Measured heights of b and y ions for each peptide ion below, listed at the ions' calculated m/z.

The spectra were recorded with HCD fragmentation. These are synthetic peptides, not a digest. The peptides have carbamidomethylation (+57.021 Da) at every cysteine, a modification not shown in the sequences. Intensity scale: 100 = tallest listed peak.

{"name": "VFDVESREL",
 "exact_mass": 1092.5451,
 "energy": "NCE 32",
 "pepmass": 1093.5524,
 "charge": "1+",
 "msms": {"247.14": [4, "b(2)"], "362.17": [31, "b(3)"], "417.25": [4, "y(3)"], "461.24": [8, "b(4)"], "504.28": [52, "y(4)"], "590.28": [5, "b(5)"], "633.32": [4, "y(5)"], "732.39": [100, "y(6)"], "833.42": [20, "b(7)"], "847.42": [6, "y(7)"], "962.46": [13, "b(8)"]}}

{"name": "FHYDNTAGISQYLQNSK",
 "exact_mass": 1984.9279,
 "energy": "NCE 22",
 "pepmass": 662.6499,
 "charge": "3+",
 "msms": {"147.11": [5, "y(1)"], "234.14": [11, "y(2)"], "285.13": [7, "b(2)"], "295.17": [1, "y(5)(2+)"], "348.19": [26, "y(3)"], "376.70": [8, "y(6)(2+)"], "389.66": [6, "b(6)(2+)"], "425.18": [6, "b(7)(2+)"], "440.73": [8, "y(7)(2+)"], "448.20": [2, "b(3)"], "453.69": [19, "b(8)(2+)"], "476.25": [38, "y(4)"], "484.25": [35, "y(8)(2+)"], "510.23": [22, "b(9)(2+)"], "540.79": [6, "y(9)(2+)"], "553.75": [27, "b(10)(2+)"], "563.22": [2, "b(4)"], "569.30": [7, "y(10)(2+)"], "589.33": [58, "y(5)"], "617.78": [8, "b(11)(2+)"], "677.27": [5, "b(5)"], "699.31": [21, "b(12)(2+)"], "752.39": [77, "y(6)"], "755.85": [5, "b(13)(2+)"], "778.32": [15, "b(6)"], "819.88": [6, "b(14)(2+)"], "849.35": [24, "b(7)"], "876.90": [4, "b(15)(2+)"], "880.45": [36, "y(7)"], "906.37": [100, "b(8)"], "920.42": [3, "b(16)(2+)"], "967.48": [85, "y(8)"], "1019.46": [43, "b(9)"], "1080.57": [3, "y(9)"], "1106.49": [6, "b(10)"], "1137.59": [16, "y(10)"], "1208.63": [1, "y(11)"], "1234.55": [8, "b(11)"], "1397.61": [2, "b(12)"]}}

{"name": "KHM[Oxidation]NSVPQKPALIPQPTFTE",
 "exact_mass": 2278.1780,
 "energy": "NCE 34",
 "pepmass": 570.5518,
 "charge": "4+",
 "msms": {"148.06": [100, "y(1)"], "249.11": [37, "y(2)"], "266.16": [3, "b(2)"], "307.64": [4, "b(5)(2+)"], "357.17": [13, "b(6)(2+)"], "396.18": [2, "y(3)"], "413.20": [2, "b(3)"], "449.91": [2, "b(12)(3+)"], "594.28": [11, "y(5)"], "614.27": [3, "b(5)"], "617.82": [4, "b(11)(2+)"], "628.68": [2, "b(17)(3+)"], "674.36": [19, "b(12)(2+)"], "713.34": [34, "b(6)"], "730.91": [32, "b(13)(2+)"], "819.39": [2, "y(7)"], "843.46": [14, "b(15)(2+)"], "938.45": [5, "b(8)"], "1066.55": [2, "b(9)"], "1066.57": [2, "b(19)(2+)"]}}

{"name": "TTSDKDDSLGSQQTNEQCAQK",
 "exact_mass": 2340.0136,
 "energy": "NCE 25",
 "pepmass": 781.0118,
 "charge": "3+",
 "msms": {"147.11": [51, "y(1)"], "203.10": [40, "b(2)"], "506.24": [54, "y(4)"], "553.75": [45, "y(9)(2+)"], "618.27": [69, "b(12)(2+)"], "634.30": [46, "y(5)"], "682.30": [46, "b(13)(2+)"], "732.83": [39, "b(14)(2+)"], "763.34": [100, "y(6)"], "877.38": [80, "y(7)"], "963.43": [54, "b(9)"], "978.43": [96, "y(8)"], "1069.97": [37, "y(19)(2+)"], "1106.49": [62, "y(9)"], "1107.48": [58, "b(11)"]}}

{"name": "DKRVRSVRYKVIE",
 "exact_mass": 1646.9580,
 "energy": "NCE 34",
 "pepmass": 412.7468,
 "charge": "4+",
 "msms": {"148.06": [100, "y(1)"], "244.13": [2, "b(2)"], "261.14": [6, "y(2)"], "281.17": [1, "b(7)(3+)"], "328.20": [3, "b(5)(2+)"], "333.21": [5, "b(8)(3+)"], "371.72": [1, "b(6)(2+)"], "387.56": [5, "b(9)(3+)"], "400.23": [1, "b(3)"], "404.24": [5, "y(6)(2+)"], "416.92": [1, "y(10)(3+)"], "421.25": [2, "b(7)(2+)"], "430.26": [56, "b(10)(3+)"], "463.28": [48, "b(11)(3+)"], "468.95": [4, "y(11)(3+)"], "497.29": [6, "y(8)(2+)"], "499.30": [2, "b(4)"], "499.30": [2, "b(8)(2+)"], "500.98": [52, "b(12)(3+)"], "580.84": [3, "b(9)(2+)"], "644.88": [5, "b(10)(2+)"], "694.42": [6, "b(11)(2+)"]}}

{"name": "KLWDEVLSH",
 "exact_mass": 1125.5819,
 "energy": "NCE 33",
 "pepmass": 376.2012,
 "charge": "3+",
 "msms": {"156.08": [100, "y(1)"], "242.19": [3, "b(2)"], "243.11": [29, "y(2)"], "356.19": [21, "y(3)"], "428.27": [3, "b(3)"], "455.26": [4, "y(4)"], "543.29": [7, "b(4)"], "672.34": [6, "b(5)"]}}

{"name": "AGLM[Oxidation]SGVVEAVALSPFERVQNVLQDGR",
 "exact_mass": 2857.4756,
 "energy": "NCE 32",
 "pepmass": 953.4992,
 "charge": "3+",
 "msms": {"175.12": [39, "y(1)"], "232.14": [100, "y(2)"], "242.15": [46, "b(3)"], "344.19": [6, "y(6)(2+)"], "347.17": [15, "y(3)"], "389.19": [21, "b(4)"], "475.23": [8, "y(4)"], "592.83": [9, "y(10)(2+)"], "632.31": [19, "b(7)"], "687.38": [12, "y(6)"], "822.93": [20, "y(14)(2+)"], "914.99": [20, "y(16)(2+)"], "915.97": [26, "b(18)(2+)"], "964.52": [14, "y(17)(2+)"], "965.51": [22, "b(19)(2+)"], "1000.04": [17, "y(18)(2+)"], "1030.52": [15, "b(11)"], "1064.56": [45, "y(19)(2+)"], "1114.10": [40, "y(20)(2+)"], "1163.63": [19, "y(21)(2+)"], "1192.14": [23, "y(22)(2+)"], "1192.64": [41, "b(23)(2+)"], "1235.66": [23, "y(23)(2+)"]}}

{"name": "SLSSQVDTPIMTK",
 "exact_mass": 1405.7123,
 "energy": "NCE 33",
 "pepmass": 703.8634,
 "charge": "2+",
 "msms": {"147.11": [20, "y(1)"], "201.12": [100, "b(2)"], "248.16": [37, "y(2)"], "288.16": [30, "b(3)"], "345.70": [1, "y(6)(2+)"], "375.19": [3, "b(4)"], "379.20": [55, "y(3)"], "403.21": [1, "y(7)(2+)"], "492.29": [5, "y(4)"], "503.25": [8, "b(5)"], "516.77": [3, "y(9)(2+)"], "560.29": [1, "y(10)(2+)"], "589.34": [100, "y(5)"], "602.31": [5, "b(6)"], "660.35": [2, "y(12)(2+)"], "690.39": [51, "y(6)"], "717.34": [1, "b(7)"], "805.41": [87, "y(7)"], "818.39": [1, "b(8)"], "904.48": [78, "y(8)"], "915.44": [1, "b(9)"], "1032.54": [17, "y(9)"], "1119.57": [24, "y(10)"], "1206.60": [43, "y(11)"]}}

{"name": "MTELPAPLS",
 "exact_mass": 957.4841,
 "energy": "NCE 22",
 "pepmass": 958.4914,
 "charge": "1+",
 "msms": {"233.10": [1, "b(2)"], "316.19": [22, "y(3)"], "362.14": [8, "b(3)"], "387.22": [1, "y(4)"], "475.22": [17, "b(4)"], "484.28": [100, "y(5)"], "572.27": [5, "b(5)"], "597.36": [9, "y(6)"], "643.31": [40, "b(6)"], "726.40": [2, "y(7)"], "740.36": [4, "b(7)"], "827.45": [1, "y(8)"], "853.45": [22, "b(8)"]}}

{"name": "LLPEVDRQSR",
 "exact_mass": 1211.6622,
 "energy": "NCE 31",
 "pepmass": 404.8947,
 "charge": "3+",
 "msms": {"175.12": [13, "y(1)"], "227.18": [6, "b(2)"], "262.15": [1, "y(2)"], "273.66": [8, "y(4)(2+)"], "380.71": [15, "y(6)(2+)"], "445.23": [17, "y(7)(2+)"], "493.75": [100, "y(8)(2+)"], "546.31": [2, "y(4)"], "550.30": [6, "y(9)(2+)"]}}

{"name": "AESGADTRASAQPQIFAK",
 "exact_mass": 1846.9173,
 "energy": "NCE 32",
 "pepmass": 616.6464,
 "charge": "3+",
 "msms": {"147.11": [14, "y(1)"], "201.09": [50, "b(2)"], "218.15": [13, "y(2)"], "288.12": [6, "b(3)"], "345.14": [1, "b(4)"], "352.21": [9, "y(6)(2+)"], "365.22": [20, "y(3)"], "473.71": [3, "b(10)(2+)"], "478.30": [8, "y(4)"], "606.36": [1, "y(5)"], "659.37": [38, "y(12)(2+)"], "703.41": [38, "y(6)"], "716.88": [12, "y(13)(2+)"], "752.40": [9, "y(14)(2+)"], "780.91": [23, "y(15)(2+)"], "824.43": [100, "y(16)(2+)"], "859.39": [2, "b(9)"], "888.95": [6, "y(17)(2+)"], "902.51": [1, "y(8)"], "946.42": [12, "b(10)"], "989.54": [2, "y(9)"], "1017.46": [2, "b(11)"], "1060.58": [2, "y(10)"], "1145.52": [2, "b(12)"]}}

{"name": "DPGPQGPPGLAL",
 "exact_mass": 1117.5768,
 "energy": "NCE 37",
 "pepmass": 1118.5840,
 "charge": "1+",
 "msms": {"203.14": [3, "y(2)"], "213.09": [8, "b(2)"], "270.11": [11, "b(3)"], "316.22": [1, "y(3)"], "367.16": [5, "b(4)"], "470.30": [25, "y(5)"], "495.22": [9, "b(5)"], "552.24": [14, "b(6)"], "567.35": [100, "y(6)"], "624.37": [7, "y(7)"], "649.29": [4, "b(7)"], "803.37": [2, "b(9)"], "849.48": [3, "y(9)"], "906.50": [1, "y(10)"], "916.45": [2, "b(10)"], "1003.56": [1, "y(11)"]}}

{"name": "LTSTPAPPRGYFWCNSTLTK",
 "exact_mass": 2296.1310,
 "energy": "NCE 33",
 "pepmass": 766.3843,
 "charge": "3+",
 "msms": {"147.11": [21, "y(1)"], "215.14": [48, "b(2)"], "248.16": [29, "y(2)"], "361.24": [10, "y(3)"], "462.29": [8, "y(4)"], "549.32": [9, "y(5)"], "663.37": [6, "y(6)"], "815.40": [7, "y(13)(2+)"], "823.40": [11, "y(7)"], "863.92": [73, "y(14)(2+)"], "899.44": [20, "y(15)(2+)"], "947.97": [100, "y(16)(2+)"], "998.49": [11, "y(17)(2+)"], "1042.01": [28, "y(18)(2+)"]}}

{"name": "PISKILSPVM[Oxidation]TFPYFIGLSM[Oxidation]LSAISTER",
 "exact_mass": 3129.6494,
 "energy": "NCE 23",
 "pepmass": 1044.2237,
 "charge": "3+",
 "msms": {"175.12": [14, "y(1)"], "211.14": [7, "b(2)"], "298.18": [6, "b(3)"], "304.16": [5, "y(2)"], "405.21": [19, "y(3)"], "426.27": [10, "b(4)"], "492.24": [100, "y(4)"], "539.36": [13, "b(5)"], "541.82": [7, "b(10)(2+)"], "555.78": [10, "y(10)(2+)"], "605.33": [31, "y(5)"], "612.32": [5, "y(11)(2+)"], "640.83": [11, "y(12)(2+)"], "665.88": [31, "b(12)(2+)"], "676.36": [39, "y(6)"], "697.37": [20, "y(13)(2+)"], "714.40": [6, "b(13)(2+)"], "739.47": [47, "b(7)"], "763.39": [74, "y(7)"], "770.91": [8, "y(14)(2+)"], "795.93": [16, "b(14)(2+)"], "852.44": [10, "y(15)(2+)"], "869.47": [57, "b(15)(2+)"], "876.48": [38, "y(8)"], "900.96": [75, "y(16)(2+)"], "926.01": [52, "b(16)(2+)"], "935.59": [6, "b(9)"], "954.52": [30, "b(17)(2+)"], "974.50": [12, "y(17)(2+)"], "1011.06": [35, "b(18)(2+)"], "1023.51": [63, "y(9)"], "1054.58": [24, "b(19)(2+)"], "1082.63": [10, "b(10)"], "1110.55": [81, "y(10)"], "1128.10": [18, "b(20)(2+)"], "1184.64": [31, "b(21)(2+)"], "1196.60": [13, "y(21)(2+)"], "1223.63": [26, "y(11)"], "1228.15": [12, "b(22)(2+)"], "1240.12": [15, "y(22)(2+)"], "1263.67": [10, "b(23)(2+)"], "1280.65": [98, "y(12)"], "1320.21": [21, "b(24)(2+)"], "1330.74": [47, "b(12)"], "1393.74": [31, "y(13)"], "1540.80": [10, "y(14)"], "1590.86": [10, "b(14)"], "1800.92": [29, "y(16)"]}}